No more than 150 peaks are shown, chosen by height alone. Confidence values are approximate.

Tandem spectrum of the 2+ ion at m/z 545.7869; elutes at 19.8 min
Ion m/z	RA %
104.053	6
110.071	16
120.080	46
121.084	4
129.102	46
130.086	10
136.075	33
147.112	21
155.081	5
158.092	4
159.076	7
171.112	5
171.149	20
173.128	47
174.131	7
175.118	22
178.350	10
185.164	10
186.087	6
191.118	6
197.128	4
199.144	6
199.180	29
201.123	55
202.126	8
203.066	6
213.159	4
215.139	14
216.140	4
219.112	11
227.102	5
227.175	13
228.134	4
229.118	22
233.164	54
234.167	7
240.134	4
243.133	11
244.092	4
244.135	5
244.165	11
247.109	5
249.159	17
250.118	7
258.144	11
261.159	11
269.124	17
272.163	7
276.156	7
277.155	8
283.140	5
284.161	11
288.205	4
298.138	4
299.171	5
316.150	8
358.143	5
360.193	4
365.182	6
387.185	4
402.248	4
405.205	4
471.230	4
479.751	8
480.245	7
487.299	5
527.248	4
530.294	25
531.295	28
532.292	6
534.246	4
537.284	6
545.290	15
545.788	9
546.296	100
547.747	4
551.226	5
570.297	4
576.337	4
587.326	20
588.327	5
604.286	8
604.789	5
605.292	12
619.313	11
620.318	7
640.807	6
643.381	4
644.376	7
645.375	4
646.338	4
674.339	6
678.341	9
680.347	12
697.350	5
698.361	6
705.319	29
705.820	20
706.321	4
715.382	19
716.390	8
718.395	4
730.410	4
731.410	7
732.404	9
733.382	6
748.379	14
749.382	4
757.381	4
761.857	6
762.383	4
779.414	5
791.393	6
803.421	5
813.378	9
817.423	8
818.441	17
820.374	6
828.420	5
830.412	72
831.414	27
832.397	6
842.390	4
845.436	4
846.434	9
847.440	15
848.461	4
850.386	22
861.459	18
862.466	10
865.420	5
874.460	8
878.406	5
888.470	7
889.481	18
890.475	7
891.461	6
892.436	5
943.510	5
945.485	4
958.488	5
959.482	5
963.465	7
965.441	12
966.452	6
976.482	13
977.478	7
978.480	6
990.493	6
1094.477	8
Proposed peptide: FIDQGQNLR (99%)
Modified residues: none; Theoretical neutral mass: 1089.5567 Da; Bonds covered: 6 of 8; Measured neutral mass: 1089.559 Da
Peak labels:
- 120.080: imm. F
- 121.084: imm. F 13C
- 158.092: y1-NH3
- 175.118: y1
- 233.164: a2
- 234.167: a2 13C
- 261.159: b2
- 288.205: y2
- 402.248: y3
- 545.788: prec²⁺
- 570.297: y5-NH3
- 587.326: y5
- 588.327: y5 13C
- 698.361: y6-NH3
- 715.382: y6
- 716.390: y6 13C
- 813.378: y7-NH3
- 830.412: y7
- 831.414: y7 13C
Probably mixed in: MPEIGATSQR (2+), giving b3 358.143, b4 471.230, y6 619.313, y9 958.488

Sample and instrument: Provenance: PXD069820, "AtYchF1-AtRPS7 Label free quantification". The sample originates from Arabidopsis thaliana. Total protein from 11-day-old whole seedlings, chloroform-methanol precipitation, urea lysis, DTT/iodoacetamide, overnight tryptic digestion, C18 desalting; label-free LC-MS/MS on an Orbitrap Fusion Lumos. Experimental condition: material: whole seedlings; time: 11 days old. Proteins were digested with trypsin. Tandem mass spectra were obtained on Orbitrap Fusion Lumos by means of HCD fragmentation.